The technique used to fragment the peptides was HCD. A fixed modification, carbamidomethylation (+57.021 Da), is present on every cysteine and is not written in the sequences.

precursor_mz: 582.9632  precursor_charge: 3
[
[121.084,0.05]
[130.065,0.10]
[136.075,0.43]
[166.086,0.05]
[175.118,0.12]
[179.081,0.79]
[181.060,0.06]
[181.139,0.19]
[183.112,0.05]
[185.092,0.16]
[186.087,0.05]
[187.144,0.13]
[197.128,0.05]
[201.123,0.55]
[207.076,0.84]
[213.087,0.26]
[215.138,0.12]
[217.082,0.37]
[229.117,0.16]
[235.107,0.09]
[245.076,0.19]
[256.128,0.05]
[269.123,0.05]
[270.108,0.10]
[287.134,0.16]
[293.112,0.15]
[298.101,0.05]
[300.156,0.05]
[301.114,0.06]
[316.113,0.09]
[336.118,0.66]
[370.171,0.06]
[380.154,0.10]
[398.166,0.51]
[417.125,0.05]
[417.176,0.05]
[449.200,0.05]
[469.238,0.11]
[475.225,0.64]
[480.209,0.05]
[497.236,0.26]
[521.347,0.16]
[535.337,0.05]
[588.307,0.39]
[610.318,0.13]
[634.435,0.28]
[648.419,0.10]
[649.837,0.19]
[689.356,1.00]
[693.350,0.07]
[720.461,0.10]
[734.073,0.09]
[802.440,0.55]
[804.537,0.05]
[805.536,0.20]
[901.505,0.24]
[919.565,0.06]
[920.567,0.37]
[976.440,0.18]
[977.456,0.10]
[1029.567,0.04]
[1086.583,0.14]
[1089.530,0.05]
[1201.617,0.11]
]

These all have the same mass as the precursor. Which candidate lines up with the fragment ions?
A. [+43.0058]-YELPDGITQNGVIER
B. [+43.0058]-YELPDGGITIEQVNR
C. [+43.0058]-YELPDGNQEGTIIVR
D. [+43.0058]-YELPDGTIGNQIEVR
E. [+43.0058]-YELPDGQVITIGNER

E
The number of matched b and y ions is 8 for A, 8 for B, 8 for C, 8 for D and 13 for E.

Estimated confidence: 90%
Interpreted peaks: 136.075 -> immonium Y; 175.118 -> y1; 179.081 -> a1; 185.092 -> internal PD-CO; 186.087 -> internal GQ; 187.144 -> internal IT-CO; 197.128 -> internal IT-H2O; 207.076 -> b1; 213.087 -> internal PD; 215.138 -> internal IT; 270.108 -> internal PDG; 287.134 -> y2-NH3; 301.114 -> internal DGQ; 336.118 -> b2; 398.166 -> internal PDGQ; 449.200 -> b3; 475.225 -> y4; 497.236 -> internal PDGQV; 588.307 -> y5; 610.318 -> internal PDGQVI; 649.837 -> y12++; 689.356 -> y6; 802.440 -> y7; 901.505 -> y8; 1029.567 -> y9; 1086.583 -> y10; 1201.617 -> y11